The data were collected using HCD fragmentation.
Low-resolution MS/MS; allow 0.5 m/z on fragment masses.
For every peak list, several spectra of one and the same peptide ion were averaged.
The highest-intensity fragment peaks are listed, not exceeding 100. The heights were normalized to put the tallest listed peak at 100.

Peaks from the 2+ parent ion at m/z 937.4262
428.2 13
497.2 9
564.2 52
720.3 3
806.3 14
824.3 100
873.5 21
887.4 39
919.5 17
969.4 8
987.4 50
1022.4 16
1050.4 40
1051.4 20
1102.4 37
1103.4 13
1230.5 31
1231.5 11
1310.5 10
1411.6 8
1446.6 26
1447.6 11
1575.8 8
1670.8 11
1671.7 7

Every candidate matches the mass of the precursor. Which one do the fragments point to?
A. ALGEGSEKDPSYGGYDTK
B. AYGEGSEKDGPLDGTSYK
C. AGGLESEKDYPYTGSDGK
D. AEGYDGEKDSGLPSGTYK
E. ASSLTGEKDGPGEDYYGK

Select C (AGGLESEKDYPYTGSDGK).

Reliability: almost certain, 99%
Annotated peaks: y6 564.2 | y8 824.3 | y9 987.4 | y10 1102.4 | y11 1230.5 | y13 1446.6 | y14 1575.8 | y16^2 873.5 | b5 428.2 | b9 887.4 | b10 1050.4 | b12 1310.5 | b13 1411.6 | b16 1670.8 | y8-H2O 806.3 | y9-H2O 969.4 | b6-H2O 497.2 | a10 1022.4 | b10 13C 1051.4 | y10 13C 1103.4 | y11 13C 1231.5 | y13 13C 1447.6